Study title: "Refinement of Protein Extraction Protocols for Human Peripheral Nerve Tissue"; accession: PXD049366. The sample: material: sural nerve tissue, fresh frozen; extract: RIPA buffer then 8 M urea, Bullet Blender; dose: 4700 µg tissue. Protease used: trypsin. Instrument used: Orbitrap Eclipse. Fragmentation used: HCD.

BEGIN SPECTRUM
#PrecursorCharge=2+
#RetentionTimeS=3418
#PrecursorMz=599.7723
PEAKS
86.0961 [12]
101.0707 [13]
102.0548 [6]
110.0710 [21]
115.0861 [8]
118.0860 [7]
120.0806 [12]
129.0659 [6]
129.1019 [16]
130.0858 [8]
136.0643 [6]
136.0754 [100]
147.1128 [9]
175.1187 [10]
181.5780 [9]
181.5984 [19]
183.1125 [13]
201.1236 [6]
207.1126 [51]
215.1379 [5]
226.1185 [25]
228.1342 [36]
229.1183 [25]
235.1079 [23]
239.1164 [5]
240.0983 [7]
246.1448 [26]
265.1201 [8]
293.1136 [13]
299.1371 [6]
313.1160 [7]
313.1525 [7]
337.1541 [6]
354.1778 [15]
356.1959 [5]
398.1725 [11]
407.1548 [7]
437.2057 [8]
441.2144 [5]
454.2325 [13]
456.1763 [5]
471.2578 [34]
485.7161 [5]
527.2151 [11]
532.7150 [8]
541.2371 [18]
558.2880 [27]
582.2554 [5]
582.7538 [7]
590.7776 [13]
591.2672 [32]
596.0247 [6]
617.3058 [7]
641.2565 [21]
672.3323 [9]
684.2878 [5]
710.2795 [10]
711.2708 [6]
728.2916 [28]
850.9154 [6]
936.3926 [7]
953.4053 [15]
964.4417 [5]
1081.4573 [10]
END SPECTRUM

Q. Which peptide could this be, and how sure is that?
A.
1. AYYENSPQQV: secure

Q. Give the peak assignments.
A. 136.0754 (imm(Y)) | 207.1126 (a2) | 228.1342 (y2-H2O) | 471.2578 (y4) | 591.2672 (p-NH3^2) | 728.2916 (b6) | 558.2880 (y5) | 246.1448 (y2) | 226.1185 (int PQ) | 229.1183 (y2-NH3) | 235.1079 (b2) | 641.2565 (b5) | 354.1778 (int PQQ) | 953.4053 (b8) | 101.0707 (imm(Q)) | 454.2325 (y4-NH3) | 293.1136 (int YE) | 398.1725 (b3) | 527.2151 (b4) | 1081.4573 (b9) | 710.2795 (b6-H2O) | 672.3323 (y6) | 265.1201 (int YE-CO) | 407.1548 (int YEN) | 118.0860 (y1) | 313.1525 (int SPQ) | 711.2708 (b6-NH3) | 299.1371 (int NSP) | 102.0548 (imm(E)) | 964.4417 (y8) | 356.1959 (y3-H2O) | 456.1763 (int YYE)

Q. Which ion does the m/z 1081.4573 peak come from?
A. m/z 1081.4573 = b9; the first 9 residues (AYYENSPQQ), charge 1+.

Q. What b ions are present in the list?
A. b2, b3, b4, b5, b6, b8 and b9.